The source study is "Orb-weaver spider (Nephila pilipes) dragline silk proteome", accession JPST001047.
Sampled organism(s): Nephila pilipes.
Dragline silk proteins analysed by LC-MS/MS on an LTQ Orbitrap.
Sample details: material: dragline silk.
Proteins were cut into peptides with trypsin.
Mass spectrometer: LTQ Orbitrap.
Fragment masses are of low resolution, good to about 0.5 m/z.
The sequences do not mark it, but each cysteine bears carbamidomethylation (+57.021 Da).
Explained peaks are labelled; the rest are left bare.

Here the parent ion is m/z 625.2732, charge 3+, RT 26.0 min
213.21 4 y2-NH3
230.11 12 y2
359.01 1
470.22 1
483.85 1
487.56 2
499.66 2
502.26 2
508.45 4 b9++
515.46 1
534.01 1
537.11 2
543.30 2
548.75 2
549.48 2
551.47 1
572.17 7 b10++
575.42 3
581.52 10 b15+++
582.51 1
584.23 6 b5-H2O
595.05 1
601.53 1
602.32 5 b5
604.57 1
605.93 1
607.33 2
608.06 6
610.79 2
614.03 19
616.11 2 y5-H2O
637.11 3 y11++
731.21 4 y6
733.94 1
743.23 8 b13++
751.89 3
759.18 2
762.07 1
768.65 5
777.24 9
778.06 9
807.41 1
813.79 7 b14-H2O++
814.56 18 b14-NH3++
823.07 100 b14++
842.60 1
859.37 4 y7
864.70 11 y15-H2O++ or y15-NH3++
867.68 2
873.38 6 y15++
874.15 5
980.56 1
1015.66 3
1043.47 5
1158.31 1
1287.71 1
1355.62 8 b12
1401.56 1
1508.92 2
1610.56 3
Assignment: KDDKN(+0.98)GPCVKPDECPN [0.95]
Calculated monoisotopic mass: 1872.7982 Da | Precursor mass error: -0.2 ppm | Neutral mass: 1872.798 Da | Residues whose order the peaks leave open: D2-N5, G6-V9, P11-D12